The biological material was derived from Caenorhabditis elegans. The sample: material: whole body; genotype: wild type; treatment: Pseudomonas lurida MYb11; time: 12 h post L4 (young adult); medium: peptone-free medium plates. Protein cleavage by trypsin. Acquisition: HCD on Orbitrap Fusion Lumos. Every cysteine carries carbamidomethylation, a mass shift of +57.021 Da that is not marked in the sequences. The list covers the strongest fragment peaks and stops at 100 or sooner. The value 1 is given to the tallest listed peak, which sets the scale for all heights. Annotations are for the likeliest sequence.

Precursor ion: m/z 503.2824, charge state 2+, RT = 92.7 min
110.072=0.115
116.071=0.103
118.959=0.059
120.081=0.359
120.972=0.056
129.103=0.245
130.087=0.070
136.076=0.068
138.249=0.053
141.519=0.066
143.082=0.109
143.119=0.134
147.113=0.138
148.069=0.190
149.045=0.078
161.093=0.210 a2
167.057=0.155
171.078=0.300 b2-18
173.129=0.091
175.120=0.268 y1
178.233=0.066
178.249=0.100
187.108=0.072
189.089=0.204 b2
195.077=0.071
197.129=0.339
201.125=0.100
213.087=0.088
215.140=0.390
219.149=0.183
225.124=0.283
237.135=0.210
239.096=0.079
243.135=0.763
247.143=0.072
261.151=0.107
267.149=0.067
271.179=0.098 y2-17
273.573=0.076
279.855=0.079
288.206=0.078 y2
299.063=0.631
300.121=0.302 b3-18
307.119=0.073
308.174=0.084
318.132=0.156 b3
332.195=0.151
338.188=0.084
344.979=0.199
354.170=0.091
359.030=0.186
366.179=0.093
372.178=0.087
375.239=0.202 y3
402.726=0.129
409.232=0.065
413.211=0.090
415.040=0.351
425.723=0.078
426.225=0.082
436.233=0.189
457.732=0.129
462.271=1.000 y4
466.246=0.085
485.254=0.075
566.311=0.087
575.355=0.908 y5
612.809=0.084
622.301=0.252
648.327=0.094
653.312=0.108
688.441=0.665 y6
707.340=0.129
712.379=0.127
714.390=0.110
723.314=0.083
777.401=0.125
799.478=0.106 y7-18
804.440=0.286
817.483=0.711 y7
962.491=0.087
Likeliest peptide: STELLSSLR
Est. probability: 0.99
Close rivals: -
PTMs: none
Error: +0.0 ppm
Bond coverage: 7 of 8
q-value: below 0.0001
Protein's organism: Caenorhabditis elegans